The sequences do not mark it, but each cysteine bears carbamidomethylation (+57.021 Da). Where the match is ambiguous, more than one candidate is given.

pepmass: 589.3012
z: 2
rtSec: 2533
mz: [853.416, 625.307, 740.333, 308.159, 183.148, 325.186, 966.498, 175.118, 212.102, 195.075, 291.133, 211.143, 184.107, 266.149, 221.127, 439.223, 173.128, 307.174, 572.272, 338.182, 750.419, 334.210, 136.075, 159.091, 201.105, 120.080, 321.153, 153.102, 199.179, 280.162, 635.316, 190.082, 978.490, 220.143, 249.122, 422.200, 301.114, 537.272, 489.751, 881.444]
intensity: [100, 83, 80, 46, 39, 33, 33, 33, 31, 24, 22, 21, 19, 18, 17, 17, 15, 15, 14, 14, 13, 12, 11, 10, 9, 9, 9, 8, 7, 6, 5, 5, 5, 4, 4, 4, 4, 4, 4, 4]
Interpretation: NPLLDWTYR (confident)
Elemental formula: C55H80N14O15
Mass error: -4.2 ppm
Cleavages seen: 7 of 8
Source protein: FAD synthase (FLAD1, Q8NFF5)
Precursor neutral mass: 1176.588 Da
Residues the ladder does not order: N1-P2
Assignments: 175.118 (y1) | 338.182 (y2) | 439.223 (y3) | 625.307 (y4) | 740.333 (y5) | 853.416 (y6) | 966.498 (y7) | 212.102 (b2) | 325.186 (b3) | 321.153 (y2-NH3) | 422.200 (y3-NH3) | 195.075 (b2-NH3) | 307.174 (b3-H2O) | 308.159 (b3-NH3) | 184.107 (a2) | 183.148 (PL-CO internal) | 211.143 (PL internal) | 136.075 (immonium Y) | 159.091 (immonium W)

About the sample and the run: The sample material stems from Homo sapiens. The sample: run type: fraction series; strain: HCCLM3; material: cells; health: hepatocellular carcinoma; method: Q Exactive, data-dependent LC-MS/MS. Fragmentation: HCD.